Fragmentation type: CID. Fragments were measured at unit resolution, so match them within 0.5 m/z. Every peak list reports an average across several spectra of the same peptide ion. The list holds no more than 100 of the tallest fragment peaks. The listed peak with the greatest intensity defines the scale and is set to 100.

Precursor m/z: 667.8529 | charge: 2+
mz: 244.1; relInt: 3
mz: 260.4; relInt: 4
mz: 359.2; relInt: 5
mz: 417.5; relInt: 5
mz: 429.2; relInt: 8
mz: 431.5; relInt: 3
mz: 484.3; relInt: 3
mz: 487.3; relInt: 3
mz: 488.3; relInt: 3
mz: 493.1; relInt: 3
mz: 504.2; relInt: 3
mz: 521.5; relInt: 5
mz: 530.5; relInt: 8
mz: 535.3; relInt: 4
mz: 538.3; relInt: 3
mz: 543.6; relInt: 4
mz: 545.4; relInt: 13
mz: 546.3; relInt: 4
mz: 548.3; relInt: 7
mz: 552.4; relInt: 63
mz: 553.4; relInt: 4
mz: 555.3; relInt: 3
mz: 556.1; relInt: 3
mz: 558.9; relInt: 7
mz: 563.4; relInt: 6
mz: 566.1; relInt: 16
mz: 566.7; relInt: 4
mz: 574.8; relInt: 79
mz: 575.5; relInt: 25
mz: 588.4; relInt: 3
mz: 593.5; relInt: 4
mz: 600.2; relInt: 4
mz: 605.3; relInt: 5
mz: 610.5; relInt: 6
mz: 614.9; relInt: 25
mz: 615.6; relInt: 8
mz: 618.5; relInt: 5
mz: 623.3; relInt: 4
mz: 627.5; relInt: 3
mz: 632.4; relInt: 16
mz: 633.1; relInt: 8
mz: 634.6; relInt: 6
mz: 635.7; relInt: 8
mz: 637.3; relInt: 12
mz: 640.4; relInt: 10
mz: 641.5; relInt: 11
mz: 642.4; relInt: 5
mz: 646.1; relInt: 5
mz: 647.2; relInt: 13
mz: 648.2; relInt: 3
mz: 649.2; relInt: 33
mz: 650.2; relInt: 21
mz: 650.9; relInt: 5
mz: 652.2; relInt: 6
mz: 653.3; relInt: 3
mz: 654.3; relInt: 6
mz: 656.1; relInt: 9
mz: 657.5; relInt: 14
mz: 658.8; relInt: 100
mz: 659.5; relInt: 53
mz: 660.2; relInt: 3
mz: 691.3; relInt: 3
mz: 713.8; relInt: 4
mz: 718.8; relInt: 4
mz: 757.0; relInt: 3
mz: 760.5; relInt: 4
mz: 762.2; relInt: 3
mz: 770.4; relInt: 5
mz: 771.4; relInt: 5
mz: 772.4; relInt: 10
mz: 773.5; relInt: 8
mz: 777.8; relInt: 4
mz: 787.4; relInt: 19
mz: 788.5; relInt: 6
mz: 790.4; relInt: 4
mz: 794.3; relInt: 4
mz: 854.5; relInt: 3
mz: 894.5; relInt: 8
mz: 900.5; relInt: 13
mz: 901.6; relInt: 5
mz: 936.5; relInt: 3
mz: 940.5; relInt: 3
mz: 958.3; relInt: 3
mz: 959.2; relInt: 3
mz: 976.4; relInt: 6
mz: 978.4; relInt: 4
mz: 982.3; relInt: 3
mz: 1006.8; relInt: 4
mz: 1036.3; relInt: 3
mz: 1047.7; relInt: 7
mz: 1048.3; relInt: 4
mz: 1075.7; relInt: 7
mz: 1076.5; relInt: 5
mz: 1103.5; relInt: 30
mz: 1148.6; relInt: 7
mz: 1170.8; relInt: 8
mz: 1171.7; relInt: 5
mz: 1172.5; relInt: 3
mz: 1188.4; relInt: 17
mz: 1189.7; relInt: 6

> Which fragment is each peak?
359.2: y3
488.3: y4
545.4: y5
546.3: y5 M+1
548.3: b5
574.8: y10++
615.6: y11-H2O++
658.8: prec-H2O++
770.4: y7-NH3
772.4: b7-H2O
787.4: y7
788.5: y7 M+1
790.4: b7
900.5: y8
901.6: y8 M+1
976.4: b9
1148.6: y10
1188.4: b11

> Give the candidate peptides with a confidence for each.
SVTM(ox)LQNGEVLK (99%)

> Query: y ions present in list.
y3, y4, y5, y7, y8 and y10.